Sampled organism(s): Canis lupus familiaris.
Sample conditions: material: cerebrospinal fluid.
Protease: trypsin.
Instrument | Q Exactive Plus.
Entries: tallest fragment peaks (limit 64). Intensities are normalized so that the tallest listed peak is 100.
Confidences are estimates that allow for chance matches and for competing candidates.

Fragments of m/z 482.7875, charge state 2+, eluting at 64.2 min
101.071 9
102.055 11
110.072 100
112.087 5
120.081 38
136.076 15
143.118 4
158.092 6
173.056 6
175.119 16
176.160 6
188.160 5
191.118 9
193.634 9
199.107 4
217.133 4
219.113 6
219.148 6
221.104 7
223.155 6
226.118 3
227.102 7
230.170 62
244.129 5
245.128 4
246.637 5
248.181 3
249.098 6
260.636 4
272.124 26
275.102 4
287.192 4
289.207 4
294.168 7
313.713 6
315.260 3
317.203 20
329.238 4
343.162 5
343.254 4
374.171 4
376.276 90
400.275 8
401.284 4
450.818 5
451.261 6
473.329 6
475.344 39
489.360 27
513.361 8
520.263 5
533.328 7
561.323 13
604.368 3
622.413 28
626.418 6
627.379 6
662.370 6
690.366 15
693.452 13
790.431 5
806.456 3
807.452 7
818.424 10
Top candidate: GDVAFVK(+229.16)
ID confidence: 95%
Also possible: none in contention
Modifications: a TMT 6/10/11-plex tag on K7 | Chemical formula: C42[13C]4H74N9[15N]O12 | Monoisotopic mass: 963.5592 Da | Matched intensity: 40% | Bond coverage: 5 of 6 | Observed mass: 963.560 Da | Residues whose order the peaks leave open: G1-D2
Fragment matches: 376.28 is y1 | 230.17 is intact tag | 475.34 is y2 | 120.08 is imm. F | 622.41 is y3 | 272.12 is b3 | 693.45 is y4 | 173.06 is b2 | 244.13 is a3 | 343.16 is b4